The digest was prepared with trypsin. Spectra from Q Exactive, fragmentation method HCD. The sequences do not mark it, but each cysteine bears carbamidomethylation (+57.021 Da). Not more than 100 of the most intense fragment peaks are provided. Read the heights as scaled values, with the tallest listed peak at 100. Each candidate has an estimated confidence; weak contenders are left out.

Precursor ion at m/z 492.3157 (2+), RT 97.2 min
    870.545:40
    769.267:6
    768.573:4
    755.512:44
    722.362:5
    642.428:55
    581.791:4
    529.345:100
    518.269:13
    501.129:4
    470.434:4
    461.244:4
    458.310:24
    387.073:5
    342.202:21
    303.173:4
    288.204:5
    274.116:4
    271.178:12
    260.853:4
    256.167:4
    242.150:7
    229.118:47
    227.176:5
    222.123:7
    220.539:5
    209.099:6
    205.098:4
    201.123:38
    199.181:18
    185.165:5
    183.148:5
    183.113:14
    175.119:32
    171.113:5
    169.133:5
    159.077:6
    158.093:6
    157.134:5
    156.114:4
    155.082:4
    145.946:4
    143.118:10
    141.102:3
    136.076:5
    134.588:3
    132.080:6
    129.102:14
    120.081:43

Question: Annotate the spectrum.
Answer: 175.12 is y1 +R; 288.20 is y2 +I; 458.31 is y4 +AV; 529.35 is y5 +A; 642.43 is y6 +I; 755.51 is y7 +I; 870.55 is y8 +D; 229.12 is b2 +ID; 342.20 is b3 +I; 158.09 is y1-NH3; 271.18 is y2-NH3; 201.12 is a2; 143.12 is int(AV-CO); 171.11 is int(AV); 199.18 is int(II-CO); 227.18 is int(II); 242.15 is int(AAV); 256.17 is int(IAA)

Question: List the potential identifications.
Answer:
* IDIIAAVIR [0.99]

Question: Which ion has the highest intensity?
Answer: m/z: 529.345 | Ion: y5 | Description: the last 5 residues (AAVIR), charge 1+

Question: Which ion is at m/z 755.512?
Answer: The ion observed at m/z 755.512 is y7. It represents the last 7 residues (IIAAVIR), charge 1+.